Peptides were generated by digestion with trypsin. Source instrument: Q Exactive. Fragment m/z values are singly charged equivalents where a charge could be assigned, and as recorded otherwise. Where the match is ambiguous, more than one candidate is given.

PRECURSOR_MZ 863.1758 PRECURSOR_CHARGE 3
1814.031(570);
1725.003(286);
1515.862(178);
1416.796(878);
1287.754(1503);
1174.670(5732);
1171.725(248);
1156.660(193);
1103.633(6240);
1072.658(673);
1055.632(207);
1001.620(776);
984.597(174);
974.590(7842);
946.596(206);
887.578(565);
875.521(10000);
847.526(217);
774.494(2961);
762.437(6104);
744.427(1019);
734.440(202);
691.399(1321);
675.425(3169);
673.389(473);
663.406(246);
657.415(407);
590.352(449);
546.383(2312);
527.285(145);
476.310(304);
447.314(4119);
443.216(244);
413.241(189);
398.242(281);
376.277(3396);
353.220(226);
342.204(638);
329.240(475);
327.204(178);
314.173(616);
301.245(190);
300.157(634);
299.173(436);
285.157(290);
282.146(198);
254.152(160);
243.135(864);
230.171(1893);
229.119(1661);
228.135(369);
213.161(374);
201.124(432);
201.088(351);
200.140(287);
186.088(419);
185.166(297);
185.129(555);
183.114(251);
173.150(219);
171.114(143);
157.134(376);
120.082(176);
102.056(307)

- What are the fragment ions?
  376.277 y_1 | 447.314 y_2 | 546.383 y_3 | 675.425 y_4 | 774.494 y_5 | 887.578 y_6 | 1001.620 y_7 | 1072.658 y_8 | 1171.725 y_9 | 329.240 b_1 | 476.310 b_2 | 590.352 b_3 | 691.399 b_4 | 762.437 b_5 | 875.521 b_6 | 974.590 b_7 | 1103.633 b_8 | 1174.670 b_9 | 1287.754 b_10 | 1416.796 b_11 | 1515.862 b_12 | 1814.031 b_15 | 657.415 y_4-H2O | 984.597 y_7-NH3 | 1055.632 y_8-NH3 | 734.440 y_12-NH3(2+) | 673.389 b_4-H2O | 744.427 b_5-H2O | 1156.660 b_9-H2O | 301.245 a_1 | 663.406 a_4 | 847.526 a_6 | 946.596 a_7 | 157.134 AL-CO internal | 171.114 VA internal | 185.129 AL internal | 185.166 LV-CO internal | 186.088 AN internal | 200.140 NL-CO internal | 201.088 EA internal | 201.124 VE-CO internal | 213.161 LV internal | 228.135 NL internal | 229.119 VE internal | 243.135 LE internal | 282.146 VEA-H2O internal | 285.157 VAN internal | 299.173 ANL internal | 300.157 VEA internal | 314.173 EAL internal | 327.204 NLV internal | 342.204 LVE internal | 398.242 VANL internal | 413.241 ALVE internal | 443.216 EALE internal | 102.056 imm(E) | 120.082 imm(F) | 230.171 tag ion

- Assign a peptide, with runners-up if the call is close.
  (+229.16)-VFNTALVEALEVANLVEVAK(+229.16)
Confidence: 99%

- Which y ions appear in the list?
  y1, y2, y3, y4, y5, y6, y7, y8 and y9.

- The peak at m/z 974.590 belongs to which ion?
  That's b_7 at m/z 974.590, in other words the first 7 residues (VFNTALV), charge 1+.

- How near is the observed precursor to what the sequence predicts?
  Taking 863.1752 as the calculated m/z, the error equals +0.7 ppm.

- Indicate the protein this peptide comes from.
  Succinate dehydrogenase flavoprotein subunit (sdhA, Q0K8F9), residues 509 to 528.